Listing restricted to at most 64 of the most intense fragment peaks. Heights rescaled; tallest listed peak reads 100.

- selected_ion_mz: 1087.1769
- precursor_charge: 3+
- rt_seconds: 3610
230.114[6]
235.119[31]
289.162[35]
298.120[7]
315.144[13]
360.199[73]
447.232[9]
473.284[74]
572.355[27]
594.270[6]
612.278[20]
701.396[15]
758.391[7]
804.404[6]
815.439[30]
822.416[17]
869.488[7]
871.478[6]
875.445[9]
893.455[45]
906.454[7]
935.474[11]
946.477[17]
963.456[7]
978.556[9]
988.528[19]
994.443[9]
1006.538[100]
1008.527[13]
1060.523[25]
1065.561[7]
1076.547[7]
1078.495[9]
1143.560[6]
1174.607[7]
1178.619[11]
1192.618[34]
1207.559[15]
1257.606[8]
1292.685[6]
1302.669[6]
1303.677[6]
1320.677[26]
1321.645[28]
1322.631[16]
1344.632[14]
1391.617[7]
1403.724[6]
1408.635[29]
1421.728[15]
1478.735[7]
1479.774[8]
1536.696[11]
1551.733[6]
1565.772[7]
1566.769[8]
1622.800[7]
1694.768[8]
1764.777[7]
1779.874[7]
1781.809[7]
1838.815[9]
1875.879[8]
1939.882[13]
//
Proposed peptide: HPTEFPLAIWQTGSGTQSNM(ox)NMNEVLANR
Probability: 98%
PTMs: oxidation on M20
Formula: C139H215N41O46S2
Calculated monoisotopic mass: 3258.5186 Da
Precursor mass error: -3.0 ppm
Share of listed intensity explained: 83%
Backbone bonds with an ion: 22 of 28
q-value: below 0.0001
Species: Photorhabdus laumondii
Measured neutral mass: 3258.509 Da
Order taken from the database: H1-P2, T3-F5, P6-L7, S18-N19, N28-R29
Labelled peaks:
289.162,y2+ +NR
360.199,y3+ +A
473.284,y4+ +L
572.355,y5+ +V
701.396,y6+ +E
815.439,y7+ +N
946.477,y8+ +M
1060.523,y9+ +N
1207.559,y10+ +M(ox)
1408.635,y12+ +SN
1536.696,y13+ +Q
1694.768,y15+ +GT
1781.809,y16+ +S
1838.815,y17+ +G
1939.882,y18+ +T
235.119,b2+ +HP
612.278,b5+ +TEF
822.416,b7+ +PL
893.455,b8+ +A
447.232,b8++
1006.538,b9+ +I
1192.618,b10+ +W
1320.677,b11+ +Q
1421.728,b12+ +T
1478.735,b13+ +G
1565.772,b14+ +S
1622.800,b15+ +G
1143.560,y10-CH4SO+
1257.606,y11-CH4SO+
1344.632,y12-CH4SO+
1391.617,y12-NH3+
1764.777,y16-NH3+
1875.879,y18-CH4SO+
594.270,b5-H2O+
804.404,b7-H2O+
875.445,b8-H2O+
988.528,b9-H2O+
1174.607,b10-H2O+
1302.669,b11-H2O+
1403.724,b12-H2O+
978.556,a9+
1292.685,a11+
230.114,QT internal
315.144,WQ internal
1303.677,b11-H2O+ M+1
1566.769,b14+ M+1

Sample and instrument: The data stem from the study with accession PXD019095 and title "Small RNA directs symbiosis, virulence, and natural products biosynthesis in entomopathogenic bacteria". The sample is from Photorhabdus laumondii. Cleavage enzyme: trypsin. Recorded on Q Exactive.